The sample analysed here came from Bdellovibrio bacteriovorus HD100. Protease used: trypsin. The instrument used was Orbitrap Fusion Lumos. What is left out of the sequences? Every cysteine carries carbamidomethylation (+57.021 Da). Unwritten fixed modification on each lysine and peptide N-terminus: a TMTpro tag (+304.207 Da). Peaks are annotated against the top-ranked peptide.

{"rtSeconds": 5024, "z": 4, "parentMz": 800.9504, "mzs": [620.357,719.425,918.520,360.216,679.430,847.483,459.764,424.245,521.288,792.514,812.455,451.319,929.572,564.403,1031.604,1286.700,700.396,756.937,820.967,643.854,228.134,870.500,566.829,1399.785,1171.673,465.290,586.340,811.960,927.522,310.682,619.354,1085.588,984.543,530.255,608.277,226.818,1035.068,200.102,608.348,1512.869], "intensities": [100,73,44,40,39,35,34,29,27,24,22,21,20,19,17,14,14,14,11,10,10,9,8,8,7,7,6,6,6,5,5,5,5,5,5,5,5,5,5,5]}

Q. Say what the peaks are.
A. QA internal 200.102; VQ internal 228.134; y_1 451.319; y_5++ 465.290; b_2 521.288; y_2 564.403; y_7++ 586.340; b_3 620.357; y_8++ 643.854; y_3 679.430; y_9++ 700.396; b_4 719.425; y_10++ 756.937; y_4 792.514; y_11-H2O++ 811.960; y_11-NH3++ 812.455; y_11++ 820.967; b_5 847.483; y_12++ 870.500; b_6 918.520; y_13++ 927.522; y_5 929.572; y_14++ 984.543; b_7 1031.604; y_15++ 1035.068; y_16++ 1085.588; y_7 1171.673; y_8 1286.700; y_9 1399.785; y_10 1512.869

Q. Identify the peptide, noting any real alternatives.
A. TDVVQALTTNNVQLIDNQHIDLK
Reliability: high

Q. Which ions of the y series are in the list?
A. y1, y2, y3, y4, y5, y7, y8, y9, y10, y11, y12, y13, y14, y15 and y16.